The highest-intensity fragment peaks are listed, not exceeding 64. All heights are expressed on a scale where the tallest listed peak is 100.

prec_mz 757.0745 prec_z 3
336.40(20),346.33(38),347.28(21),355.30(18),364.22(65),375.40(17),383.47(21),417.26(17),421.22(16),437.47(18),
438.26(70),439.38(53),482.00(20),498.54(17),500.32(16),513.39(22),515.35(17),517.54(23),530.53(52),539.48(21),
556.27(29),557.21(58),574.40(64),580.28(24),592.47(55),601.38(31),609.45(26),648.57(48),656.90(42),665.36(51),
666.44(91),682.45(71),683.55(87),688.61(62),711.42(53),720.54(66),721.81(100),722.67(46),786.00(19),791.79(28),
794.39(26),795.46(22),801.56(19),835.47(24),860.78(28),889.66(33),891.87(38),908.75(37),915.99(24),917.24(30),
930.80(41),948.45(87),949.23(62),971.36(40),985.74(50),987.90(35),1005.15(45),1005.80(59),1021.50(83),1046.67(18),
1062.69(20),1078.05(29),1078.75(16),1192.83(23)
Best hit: N(deam)LAGPVEIIGNIM(ox)EISNLLNK
Reliability: 70%
Not ruled out: NLAGPVEIIGN(deam)IM(ox)EISNLLNK [5%]; something else [25%]
Too few site-determining ions to place the modification firmly.
Annotated peaks, taking the likeliest candidate: 601.38 = y5, 688.61 = y6, 801.56 = y7, 930.80 = y8, 539.48 = y9²⁺, 985.74 = y18²⁺, 1021.50 = y19²⁺, 1078.05 = y20²⁺, 682.45 = b7, 1192.83 = b12, 791.79 = b15²⁺, 1005.15 = b19²⁺, 908.75 = b9 or y16²⁺

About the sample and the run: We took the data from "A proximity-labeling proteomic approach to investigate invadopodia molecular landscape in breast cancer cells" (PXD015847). The sample is from Homo sapiens. Experimental condition: strain: MDA-MB-231; material: cells; extract: avidin pulldown of biotinylated proteins. Digested with trypsin. The data come from LTQ Orbitrap Velos. Fragment masses are of low resolution, good to about 0.5 m/z.